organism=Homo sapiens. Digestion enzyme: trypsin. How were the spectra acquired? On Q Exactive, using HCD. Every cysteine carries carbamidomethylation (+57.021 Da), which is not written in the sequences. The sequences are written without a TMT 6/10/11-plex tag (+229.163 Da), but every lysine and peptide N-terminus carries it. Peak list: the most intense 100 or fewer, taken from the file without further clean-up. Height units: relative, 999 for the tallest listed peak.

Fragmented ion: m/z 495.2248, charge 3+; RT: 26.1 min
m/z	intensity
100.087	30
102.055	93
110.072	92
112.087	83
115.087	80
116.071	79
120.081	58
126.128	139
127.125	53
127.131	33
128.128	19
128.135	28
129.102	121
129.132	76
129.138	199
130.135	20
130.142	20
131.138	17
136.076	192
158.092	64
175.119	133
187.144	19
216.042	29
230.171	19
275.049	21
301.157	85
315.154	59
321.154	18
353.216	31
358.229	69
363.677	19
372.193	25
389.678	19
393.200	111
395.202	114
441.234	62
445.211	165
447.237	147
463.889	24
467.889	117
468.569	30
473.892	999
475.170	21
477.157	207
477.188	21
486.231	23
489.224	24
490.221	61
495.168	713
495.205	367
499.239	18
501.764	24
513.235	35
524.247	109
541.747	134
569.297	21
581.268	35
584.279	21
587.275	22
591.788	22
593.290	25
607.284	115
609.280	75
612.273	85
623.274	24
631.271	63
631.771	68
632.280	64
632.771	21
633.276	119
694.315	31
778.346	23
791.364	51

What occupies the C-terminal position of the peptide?
Arginine (R).

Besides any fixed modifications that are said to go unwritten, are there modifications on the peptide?
Yes, specifically phosphorylation on Y1 and oxidation on M5.

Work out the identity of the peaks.
precursor-CH4SO+++ 473.892 | tag reporter 129.138 | imm(Y) 136.076 | a1 445.211 | tag reporter 126.128 | y1 175.119 | y5-CH4SO 607.284 | y3 395.202 | y4 524.247 | imm(E) 102.055 | b2-NH3 612.273 | imm(R-NH3) 112.087 | tag reporter 129.132 | y1-NH3 158.092 | b2++ 315.154 | tag reporter 127.125 | y7-CH4SO 791.364 | tag reporter 127.131 | y6-CH4SO 694.315 | imm(Y(ph)) 216.042 | tag reporter 128.135 | precursor-H2O+++ 489.224 | tag reporter 130.135 | tag reporter 130.142 | tag reporter 128.128 | tag ion 230.171 | b3++ 363.677 | y2-NH3 321.154 | tag reporter 131.138

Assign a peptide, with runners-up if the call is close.
Y(ph)RPSM(ox)EGYR - 99%

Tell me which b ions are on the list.
b2 and b3.

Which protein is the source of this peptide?
Catenin delta-1 (CTNND1, O60716), residues 241 to 249.

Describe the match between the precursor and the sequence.
Taking 495.2249 as the calculated m/z, the error equals -0.3 ppm.